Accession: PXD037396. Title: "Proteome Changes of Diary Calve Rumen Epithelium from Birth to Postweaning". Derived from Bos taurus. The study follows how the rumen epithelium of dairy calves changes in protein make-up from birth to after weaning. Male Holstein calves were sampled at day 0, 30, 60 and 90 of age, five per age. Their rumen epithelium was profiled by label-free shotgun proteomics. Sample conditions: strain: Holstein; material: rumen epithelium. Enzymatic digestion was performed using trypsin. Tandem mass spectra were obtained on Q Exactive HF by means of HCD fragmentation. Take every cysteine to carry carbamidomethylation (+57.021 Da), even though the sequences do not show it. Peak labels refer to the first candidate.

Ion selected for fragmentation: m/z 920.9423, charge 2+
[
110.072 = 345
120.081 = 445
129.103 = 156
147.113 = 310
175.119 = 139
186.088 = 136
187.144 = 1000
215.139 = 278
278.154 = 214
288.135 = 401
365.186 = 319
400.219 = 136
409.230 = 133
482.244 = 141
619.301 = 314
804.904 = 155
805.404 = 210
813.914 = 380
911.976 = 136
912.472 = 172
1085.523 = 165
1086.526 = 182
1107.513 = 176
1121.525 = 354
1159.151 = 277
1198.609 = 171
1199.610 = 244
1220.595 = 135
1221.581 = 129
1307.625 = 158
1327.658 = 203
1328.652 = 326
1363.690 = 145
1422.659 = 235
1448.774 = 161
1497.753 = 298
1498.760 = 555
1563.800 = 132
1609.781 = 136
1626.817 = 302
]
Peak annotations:
mz,ion
110.072,Imm-H
120.081,Imm-F
129.103,y1-H2O
147.113,y1
278.154,a3
288.135,b3-H2O
482.244,y4
619.301,y5
1121.525,y10
1220.595,y11
1307.625,y12
1422.659,y13
Ranked matches:
1. ASFLDSVSNMAVHGMFK: good
Error: +2.9 ppm; Intensity explained: 32%; Cleavages seen: 7 of 16; Taxon: Bos taurus; Neutral mass: 1839.870 Da